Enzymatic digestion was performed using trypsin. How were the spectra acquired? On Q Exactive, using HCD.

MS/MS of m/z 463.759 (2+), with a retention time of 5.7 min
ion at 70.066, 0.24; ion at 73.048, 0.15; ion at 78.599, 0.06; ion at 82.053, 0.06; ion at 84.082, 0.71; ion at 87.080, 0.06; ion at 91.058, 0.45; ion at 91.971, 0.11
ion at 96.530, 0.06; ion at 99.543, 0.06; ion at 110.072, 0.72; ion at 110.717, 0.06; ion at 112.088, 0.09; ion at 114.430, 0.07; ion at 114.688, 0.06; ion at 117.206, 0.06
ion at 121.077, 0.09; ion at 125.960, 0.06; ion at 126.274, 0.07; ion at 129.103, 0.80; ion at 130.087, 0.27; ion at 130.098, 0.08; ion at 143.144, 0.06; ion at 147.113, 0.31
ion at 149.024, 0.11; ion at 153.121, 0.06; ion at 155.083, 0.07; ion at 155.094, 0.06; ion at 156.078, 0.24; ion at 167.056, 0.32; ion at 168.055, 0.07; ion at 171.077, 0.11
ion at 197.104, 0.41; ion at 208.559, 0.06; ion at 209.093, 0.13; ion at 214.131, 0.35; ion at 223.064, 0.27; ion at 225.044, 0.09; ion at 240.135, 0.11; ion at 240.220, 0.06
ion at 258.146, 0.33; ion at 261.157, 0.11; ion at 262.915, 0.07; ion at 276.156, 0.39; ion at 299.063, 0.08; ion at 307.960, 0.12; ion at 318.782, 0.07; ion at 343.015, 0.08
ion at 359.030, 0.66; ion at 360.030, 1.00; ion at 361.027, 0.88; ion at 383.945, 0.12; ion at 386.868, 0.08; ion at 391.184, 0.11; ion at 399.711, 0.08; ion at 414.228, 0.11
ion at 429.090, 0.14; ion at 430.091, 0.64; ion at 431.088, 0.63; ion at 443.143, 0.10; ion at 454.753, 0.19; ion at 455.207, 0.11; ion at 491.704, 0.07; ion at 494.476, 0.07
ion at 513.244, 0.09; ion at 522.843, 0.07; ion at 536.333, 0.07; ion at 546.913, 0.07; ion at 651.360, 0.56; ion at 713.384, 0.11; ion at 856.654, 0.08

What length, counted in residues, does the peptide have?
Its length is 8 residues.

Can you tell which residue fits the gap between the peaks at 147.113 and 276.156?
It works out to 129.043, which fits glutamate (E) (residue mass 129.043).

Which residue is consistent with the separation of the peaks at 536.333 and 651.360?
Observed difference: 115.027. Matching residue: aspartate (D). Residue mass: 115.027.

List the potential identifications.
GRPPKDEK (prob. 0.95)

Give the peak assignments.
* 70.066 = P immonium
* 84.082 = K-NH3 immonium
* 112.088 = R-NH3 immonium
* 129.103 = y1-H2O
* 130.087 = y1-NH3
* 147.113 = y1
* 197.104 = b2-NH3
* 214.131 = b2
* 258.146 = y2-H2O
* 276.156 = y2
* 391.184 = y3
* 454.753 = prec-H2O^2
* 536.333 = b5
* 651.360 = b6
* 713.384 = y6

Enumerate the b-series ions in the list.
b2, b5 and b6.

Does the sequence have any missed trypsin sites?
The chain stayed uncut after K5, which makes 1.

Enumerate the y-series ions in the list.
y1, y2, y3 and y6.